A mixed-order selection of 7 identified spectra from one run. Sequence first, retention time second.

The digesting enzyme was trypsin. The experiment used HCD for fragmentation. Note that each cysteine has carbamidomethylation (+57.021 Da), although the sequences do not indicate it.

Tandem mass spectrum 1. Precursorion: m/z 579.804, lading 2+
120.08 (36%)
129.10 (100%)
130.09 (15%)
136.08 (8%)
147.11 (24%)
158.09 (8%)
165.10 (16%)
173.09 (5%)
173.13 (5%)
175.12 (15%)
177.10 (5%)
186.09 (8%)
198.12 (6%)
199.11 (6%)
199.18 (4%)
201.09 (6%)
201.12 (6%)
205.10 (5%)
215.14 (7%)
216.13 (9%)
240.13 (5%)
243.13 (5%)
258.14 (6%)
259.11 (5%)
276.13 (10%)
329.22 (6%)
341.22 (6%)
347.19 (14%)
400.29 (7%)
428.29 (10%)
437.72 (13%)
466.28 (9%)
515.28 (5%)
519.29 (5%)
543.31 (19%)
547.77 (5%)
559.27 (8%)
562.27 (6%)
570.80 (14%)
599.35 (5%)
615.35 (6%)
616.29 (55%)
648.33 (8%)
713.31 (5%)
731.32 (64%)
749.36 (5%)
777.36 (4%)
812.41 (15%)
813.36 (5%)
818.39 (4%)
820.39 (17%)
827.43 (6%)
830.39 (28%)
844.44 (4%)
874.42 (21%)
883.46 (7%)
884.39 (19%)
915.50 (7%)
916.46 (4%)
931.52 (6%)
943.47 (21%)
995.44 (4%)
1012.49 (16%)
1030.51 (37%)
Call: KSLVN(+0.98)GPDAEK
Est. probability: 0.99
Annotated peaks:
129.10 y1-H2O
130.09 y1-NH3
147.11 y1
173.09 int. AE-CO
173.13 int. SL-CO
198.12 b2-H2O
199.11 b2-NH3
201.09 int. AE
201.12 int. SL
216.13 b2
258.14 y2-H2O
329.22 b3
347.19 y3
400.29 a4
428.29 b4
543.31 b5
559.27 y5
570.80 precursor-H2O++
616.29 y6
713.31 y7-H2O
731.32 y7
812.41 b8
813.36 y8-NH3
830.39 y8
883.46 b9
943.47 y9
1012.49 b10
1030.51 y10
Retention time: 8.1 min

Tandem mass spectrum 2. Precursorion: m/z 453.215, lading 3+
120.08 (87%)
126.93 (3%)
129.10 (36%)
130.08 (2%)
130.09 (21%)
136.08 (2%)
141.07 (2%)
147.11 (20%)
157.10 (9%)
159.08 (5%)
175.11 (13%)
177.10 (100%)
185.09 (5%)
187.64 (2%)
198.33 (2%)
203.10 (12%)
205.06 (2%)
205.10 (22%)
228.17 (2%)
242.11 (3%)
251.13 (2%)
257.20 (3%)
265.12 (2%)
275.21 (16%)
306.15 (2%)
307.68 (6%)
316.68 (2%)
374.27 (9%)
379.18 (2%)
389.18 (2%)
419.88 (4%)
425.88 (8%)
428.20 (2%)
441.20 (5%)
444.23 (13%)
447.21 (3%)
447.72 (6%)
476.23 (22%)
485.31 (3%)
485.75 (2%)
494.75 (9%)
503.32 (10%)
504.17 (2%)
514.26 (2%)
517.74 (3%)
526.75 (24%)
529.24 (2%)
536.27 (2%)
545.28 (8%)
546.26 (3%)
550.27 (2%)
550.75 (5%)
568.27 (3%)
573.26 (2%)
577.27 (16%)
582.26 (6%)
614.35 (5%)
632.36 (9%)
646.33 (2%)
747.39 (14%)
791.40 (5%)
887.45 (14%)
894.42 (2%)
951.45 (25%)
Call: GFTTGM(+15.99)DEEVKK
Est. probability: 0.99
Annotated peaks:
120.08 imm. F
129.10 y1-H2O
130.09 y1-NH3
141.07 int. TG-H2O
147.11 y1
159.08 int. TG
175.11 int. TT-CO
177.10 a2
185.09 int. TT-H2O
187.64 y3++
203.10 int. TT
205.06 int. GM(+15.99)
205.10 b2
228.17 int. VK
257.20 y2-H2O
275.21 y2
306.15 b3
307.68 y5-H2O++
316.68 y5++
374.27 y3
389.18 b4-H2O
444.23 y8-CH4SO++
447.21 precursor-H2O+++
447.72 y7++
476.23 y8++
485.31 y4-H2O
494.75 y9-CH4SO++
503.32 y4
517.74 y9-H2O++
526.75 y9++
545.28 y10-CH4SO++
568.27 y10-H2O++
577.27 y10++
614.35 y5-H2O
632.36 y5
747.39 y6
887.45 y8-CH4SO
894.42 y7
951.45 y8
Retention time: 8.0 min

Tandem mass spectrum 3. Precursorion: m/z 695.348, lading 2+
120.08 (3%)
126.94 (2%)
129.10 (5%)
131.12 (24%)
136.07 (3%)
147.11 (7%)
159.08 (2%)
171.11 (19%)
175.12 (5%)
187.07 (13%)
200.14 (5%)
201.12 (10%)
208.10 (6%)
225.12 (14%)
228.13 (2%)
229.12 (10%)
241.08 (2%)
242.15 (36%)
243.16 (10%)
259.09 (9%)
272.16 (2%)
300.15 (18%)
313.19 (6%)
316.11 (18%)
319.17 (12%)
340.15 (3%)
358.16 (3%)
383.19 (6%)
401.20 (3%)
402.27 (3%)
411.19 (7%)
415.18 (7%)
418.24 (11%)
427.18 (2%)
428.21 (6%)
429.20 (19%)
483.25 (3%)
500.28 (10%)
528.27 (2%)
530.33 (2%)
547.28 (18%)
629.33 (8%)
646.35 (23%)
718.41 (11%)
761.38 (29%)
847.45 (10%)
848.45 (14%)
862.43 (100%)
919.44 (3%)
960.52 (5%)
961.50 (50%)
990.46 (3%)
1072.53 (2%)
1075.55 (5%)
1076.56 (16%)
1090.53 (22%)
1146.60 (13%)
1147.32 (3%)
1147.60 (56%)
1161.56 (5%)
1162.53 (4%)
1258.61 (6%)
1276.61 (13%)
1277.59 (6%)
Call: LGEEVTDVEVGSR
Est. probability: 0.99
Annotated peaks:
159.08 int. GE-CO
171.11 b2
175.12 y1
187.07 int. GE
201.12 int. VT
229.12 int. EV
241.08 int. EE-H2O
259.09 int. EE
272.16 a3
300.15 b3
316.11 int. GEE
319.17 y3
340.15 int. EEV-H2O
358.16 int. EEV
401.20 a4
411.19 b4-H2O
415.18 int. GEEV
418.24 y4
429.20 b4
528.27 b5
547.28 y5
629.33 y6-NH3
646.35 y6
761.38 y7
862.43 y8
961.50 y9
1072.53 y10-H2O
1090.53 y10
Retention time: 30.1 min

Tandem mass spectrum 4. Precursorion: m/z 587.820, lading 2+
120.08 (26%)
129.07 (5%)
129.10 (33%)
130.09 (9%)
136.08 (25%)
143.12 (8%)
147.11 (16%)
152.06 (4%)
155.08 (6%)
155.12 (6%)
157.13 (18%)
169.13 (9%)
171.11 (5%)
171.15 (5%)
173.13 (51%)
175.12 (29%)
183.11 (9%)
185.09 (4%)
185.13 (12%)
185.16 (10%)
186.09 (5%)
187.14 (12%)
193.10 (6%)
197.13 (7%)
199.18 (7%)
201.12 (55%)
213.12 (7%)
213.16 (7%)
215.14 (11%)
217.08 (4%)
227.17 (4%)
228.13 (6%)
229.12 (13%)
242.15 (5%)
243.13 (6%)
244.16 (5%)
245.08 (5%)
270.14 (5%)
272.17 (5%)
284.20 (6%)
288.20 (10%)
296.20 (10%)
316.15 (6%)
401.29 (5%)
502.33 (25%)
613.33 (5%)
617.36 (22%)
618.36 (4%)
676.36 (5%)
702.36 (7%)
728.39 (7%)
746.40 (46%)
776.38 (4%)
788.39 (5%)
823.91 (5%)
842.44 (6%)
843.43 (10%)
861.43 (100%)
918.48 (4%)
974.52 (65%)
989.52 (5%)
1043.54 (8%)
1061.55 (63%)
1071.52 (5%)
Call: LSLDEDTLIR
Est. probability: 0.99
Annotated peaks:
173.13 a2
175.12 y1
183.11 b2-H2O
187.14 int. TL-CO
197.13 int. TL-H2O
199.18 int. LI-CO
201.12 b2
215.14 int. TL
217.08 int. DT
227.17 int. LI
229.12 int. LD
245.08 int. DE
288.20 y2
296.20 b3-H2O
316.15 int. SLD
401.29 y3
502.33 y4
617.36 y5
728.39 y6-H2O
746.40 y6
861.43 y7
974.52 y8
1043.54 y9-H2O
1061.55 y9
Retention time: 42.3 min

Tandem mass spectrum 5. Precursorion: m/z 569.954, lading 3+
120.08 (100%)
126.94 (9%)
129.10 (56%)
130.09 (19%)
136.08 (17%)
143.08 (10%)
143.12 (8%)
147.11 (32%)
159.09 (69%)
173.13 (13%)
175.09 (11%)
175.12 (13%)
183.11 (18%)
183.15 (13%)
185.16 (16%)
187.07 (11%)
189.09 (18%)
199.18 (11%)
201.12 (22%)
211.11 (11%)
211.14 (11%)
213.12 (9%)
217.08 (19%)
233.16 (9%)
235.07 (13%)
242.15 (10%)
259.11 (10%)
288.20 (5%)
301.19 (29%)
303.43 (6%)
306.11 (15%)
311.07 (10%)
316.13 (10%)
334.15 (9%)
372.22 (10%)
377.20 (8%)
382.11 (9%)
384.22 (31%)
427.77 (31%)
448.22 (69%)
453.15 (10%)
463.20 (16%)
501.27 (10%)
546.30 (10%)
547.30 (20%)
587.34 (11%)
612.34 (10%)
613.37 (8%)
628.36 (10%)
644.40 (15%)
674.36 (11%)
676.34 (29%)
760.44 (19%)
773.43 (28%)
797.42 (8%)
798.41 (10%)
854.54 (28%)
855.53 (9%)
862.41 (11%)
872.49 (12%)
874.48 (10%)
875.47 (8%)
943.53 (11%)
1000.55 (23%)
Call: AAM(+15.99)M(+31.99)AALGAVVQHYVK
Est. probability: 0.90
Annotated peaks:
129.10 y1-H2O
130.09 y1-NH3
136.08 imm. Y
143.08 b2
147.11 y1
453.15 b4
546.30 y4
628.36 y12++
674.36 y5
773.43 y6
872.49 y7
943.53 y8
1000.55 y9
Retention time: 57.3 min

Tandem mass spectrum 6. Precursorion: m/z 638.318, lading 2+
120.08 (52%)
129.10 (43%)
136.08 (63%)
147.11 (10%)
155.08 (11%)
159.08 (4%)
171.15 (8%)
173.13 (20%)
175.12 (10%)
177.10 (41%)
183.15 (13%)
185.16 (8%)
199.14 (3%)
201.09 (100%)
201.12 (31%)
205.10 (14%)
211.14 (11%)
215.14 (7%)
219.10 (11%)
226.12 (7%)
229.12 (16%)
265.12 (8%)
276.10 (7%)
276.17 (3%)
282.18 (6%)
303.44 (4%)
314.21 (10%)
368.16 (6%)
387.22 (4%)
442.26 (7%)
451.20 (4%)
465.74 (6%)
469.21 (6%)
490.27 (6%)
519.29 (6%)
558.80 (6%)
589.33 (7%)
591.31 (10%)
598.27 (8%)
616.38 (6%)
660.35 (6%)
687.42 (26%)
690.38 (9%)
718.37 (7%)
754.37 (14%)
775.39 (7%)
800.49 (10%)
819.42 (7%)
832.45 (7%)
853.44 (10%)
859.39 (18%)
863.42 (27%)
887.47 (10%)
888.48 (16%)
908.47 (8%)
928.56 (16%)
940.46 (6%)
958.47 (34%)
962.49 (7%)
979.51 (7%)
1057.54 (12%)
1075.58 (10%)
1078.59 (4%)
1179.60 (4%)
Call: GFYTFKDVVEA
Est. probability: 0.99
Annotated peaks:
120.08 imm. F
136.08 imm. Y
171.15 int. VV-CO
177.10 a2
199.14 int. VV
201.09 y2-H2O
201.12 int. VE-CO
205.10 b2
219.10 y2
229.12 int. VE
265.12 int. YT
276.17 int. FK
368.16 b3
442.26 int. KDVV
451.20 b4-H2O
469.21 b4
490.27 int. FKDV
598.27 b5-H2O
660.35 y6
859.39 b7
908.47 y8
940.46 b8-H2O
958.47 b8
1057.54 b9
Retention time: 54.5 min

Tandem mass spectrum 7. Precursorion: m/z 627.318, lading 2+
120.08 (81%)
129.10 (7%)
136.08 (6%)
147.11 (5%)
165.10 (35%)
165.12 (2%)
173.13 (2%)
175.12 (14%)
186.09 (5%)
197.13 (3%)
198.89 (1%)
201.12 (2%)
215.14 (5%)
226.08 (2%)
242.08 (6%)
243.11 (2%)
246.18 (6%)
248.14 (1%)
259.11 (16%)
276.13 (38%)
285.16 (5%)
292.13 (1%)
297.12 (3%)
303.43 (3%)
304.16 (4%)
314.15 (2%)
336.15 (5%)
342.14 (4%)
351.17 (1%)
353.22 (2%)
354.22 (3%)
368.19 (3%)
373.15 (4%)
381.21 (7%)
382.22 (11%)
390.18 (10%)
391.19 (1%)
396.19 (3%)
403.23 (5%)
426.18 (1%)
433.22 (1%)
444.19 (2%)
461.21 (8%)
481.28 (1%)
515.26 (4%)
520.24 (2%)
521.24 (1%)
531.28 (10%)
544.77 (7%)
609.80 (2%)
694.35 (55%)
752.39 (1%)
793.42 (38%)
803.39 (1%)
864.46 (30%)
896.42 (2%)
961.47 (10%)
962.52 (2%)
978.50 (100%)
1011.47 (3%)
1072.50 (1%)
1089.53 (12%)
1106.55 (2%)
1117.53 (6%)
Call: FQNAVYQVER
Est. probability: 0.99
Annotated peaks:
120.08 imm. F
136.08 imm. Y
175.12 y1
186.09 int. NA
243.11 int. QN
248.14 a2
259.11 b2-NH3
276.13 b2
285.16 int. NAV
292.13 int. YQ
304.16 y2
314.15 int. QNA
373.15 b3-NH3
390.18 b3
403.23 y3
433.22 a4
444.19 b4-NH3
461.21 b4
531.28 y4
544.77 y9-H2O++
694.35 y5
793.42 y6
864.46 y7
961.47 y8-NH3
978.50 y8
1089.53 y9-NH3
1106.55 y9
Retention time: 22.9 min